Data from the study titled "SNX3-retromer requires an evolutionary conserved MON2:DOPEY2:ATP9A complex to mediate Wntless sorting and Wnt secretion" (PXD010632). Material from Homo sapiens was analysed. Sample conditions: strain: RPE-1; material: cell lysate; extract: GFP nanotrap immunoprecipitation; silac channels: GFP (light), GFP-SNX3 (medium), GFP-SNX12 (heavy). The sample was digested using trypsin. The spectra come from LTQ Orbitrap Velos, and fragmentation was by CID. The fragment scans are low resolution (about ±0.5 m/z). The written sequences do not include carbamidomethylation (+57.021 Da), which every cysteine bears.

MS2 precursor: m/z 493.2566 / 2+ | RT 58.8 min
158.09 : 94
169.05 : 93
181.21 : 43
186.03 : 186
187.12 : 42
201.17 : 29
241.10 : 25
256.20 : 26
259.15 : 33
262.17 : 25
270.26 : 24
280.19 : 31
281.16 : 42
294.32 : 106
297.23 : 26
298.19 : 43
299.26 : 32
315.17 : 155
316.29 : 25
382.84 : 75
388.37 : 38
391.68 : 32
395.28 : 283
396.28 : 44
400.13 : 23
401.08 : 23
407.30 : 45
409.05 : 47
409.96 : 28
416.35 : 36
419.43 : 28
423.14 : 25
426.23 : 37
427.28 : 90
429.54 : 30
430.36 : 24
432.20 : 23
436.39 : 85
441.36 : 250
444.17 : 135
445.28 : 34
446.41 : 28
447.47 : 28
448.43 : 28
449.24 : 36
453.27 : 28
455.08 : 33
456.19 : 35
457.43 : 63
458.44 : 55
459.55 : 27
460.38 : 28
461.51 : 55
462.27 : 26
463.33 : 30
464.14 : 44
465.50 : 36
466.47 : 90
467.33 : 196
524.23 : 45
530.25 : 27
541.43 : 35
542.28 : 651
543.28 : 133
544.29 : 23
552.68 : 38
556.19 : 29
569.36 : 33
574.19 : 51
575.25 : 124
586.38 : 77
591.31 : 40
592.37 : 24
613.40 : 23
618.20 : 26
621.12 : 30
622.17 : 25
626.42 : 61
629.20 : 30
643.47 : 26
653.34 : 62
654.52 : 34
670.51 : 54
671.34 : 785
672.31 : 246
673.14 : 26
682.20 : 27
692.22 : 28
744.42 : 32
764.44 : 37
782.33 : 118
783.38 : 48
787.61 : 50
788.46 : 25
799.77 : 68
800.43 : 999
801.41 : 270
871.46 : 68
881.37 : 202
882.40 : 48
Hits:
#1 NAEEFTLR[Label:13C(6)] - 99%
Formula: C36[13C]6H66N12O15
Theoretical neutral mass: 984.4972 Da
Matched intensity: 60%
Bond coverage: 7 of 7
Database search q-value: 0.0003
Protein match: Ubiquitin/ISG15-conjugating enzyme E2 L6 (UBE2L6, O14933)
Position in protein: 139-146
Residues whose order the peaks leave open: none
What each peak is: y_1+ 181.21, y_2+ 294.32, y_3+ 395.28, y_4+ 542.28, y_5+ 671.34, y_6+ 800.43, y_7+ 871.46, y_7++ 436.39, b_2+ 186.03, b_3+ 315.17, b_4+ 444.17, b_5+ 591.31, b_6+ 692.22, y_5-H2O+ 653.34, y_6-H2O+ 782.33, b_2-NH3+ 169.05, b_3-NH3+ 298.19, b_4-H2O+ 426.23, b_5-NH3+ 574.19, a_2+ 158.09, y_7-H2O++ or b_4-NH3+ 427.28, y_3+ 13C 396.28, b_4+ 13C 445.28, y_4+ 13C 543.28, y_5-H2O+ 13C 654.52, y_5+ 13C 672.31, y_6+ 13C 801.41